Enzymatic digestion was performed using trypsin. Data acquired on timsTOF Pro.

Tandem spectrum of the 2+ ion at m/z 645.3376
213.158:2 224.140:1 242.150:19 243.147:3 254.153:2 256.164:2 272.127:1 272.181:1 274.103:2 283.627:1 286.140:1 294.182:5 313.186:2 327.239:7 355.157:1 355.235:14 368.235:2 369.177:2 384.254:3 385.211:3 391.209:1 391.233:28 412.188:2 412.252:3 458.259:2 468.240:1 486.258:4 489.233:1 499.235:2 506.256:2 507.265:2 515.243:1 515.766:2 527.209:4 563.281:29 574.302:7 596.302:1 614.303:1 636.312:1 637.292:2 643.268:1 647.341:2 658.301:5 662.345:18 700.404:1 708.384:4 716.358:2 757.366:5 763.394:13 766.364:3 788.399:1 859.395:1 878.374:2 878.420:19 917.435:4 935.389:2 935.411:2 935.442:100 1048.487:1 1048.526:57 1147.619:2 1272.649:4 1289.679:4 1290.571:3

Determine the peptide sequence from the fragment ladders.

Neutral precursor mass: 1288.661 Da, from m/z 645.3376 at charge 2+.

From a start of water plus a proton (19.018), the y ions read from the C-terminal end:
y2 294.182: +275.164 = maybe F + K; order not shown
y3 391.233: +97.051 = P
y4 506.256: +115.023 = D
y5 563.281: +57.025 = G
y6 662.345: +99.064 = V
y7 763.394: +101.049 = T
y8 878.420: +115.026 = D
y9 935.442: +57.022 = G
y10 1048.526: +113.084 = L/I
Intact peptide (MH+) less the final y ion: 241.14 = maybe L/I + Q; order not shown

The b series goes from the N-terminus, and its starting value is a proton (1.007):
b 242.150: +241.143 = maybe L/I + Q; order not shown
b 355.235: +113.085 = L/I
b 412.252: +57.017 = G

What the steps support is [241.143 Da]LGDTVGDP[275.164 Da]; they leave the rest open. Leu and Ile weigh the same, so both are written L.

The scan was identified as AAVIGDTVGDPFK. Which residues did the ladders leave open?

- AAV: calculated 241.143, observed 241.143
- FK: calculated 275.163, observed 275.164
Peptide mass: 1288.666 Da (calculated).

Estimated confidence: 0.99
Interpreted peaks: int(VI) (213.158) | b3-H2O (224.140) | b3 (242.150) | int(GDT) (274.103) | int(IGD) (286.140) | y2 (294.182) | a4 (327.239) | b4 (355.235) | int(VGDP) (369.177) | y3 (391.233) | b5 (412.252) | y4-NH3 (489.233) | y4 (506.256) | y10-H2O²⁺ (515.766) | y5 (563.281) | y11²⁺ (574.302) | y6 (662.345) | y7 (763.394) | y8 (878.420) | y9-H2O (917.435) | y9 (935.442) | y10 (1048.526)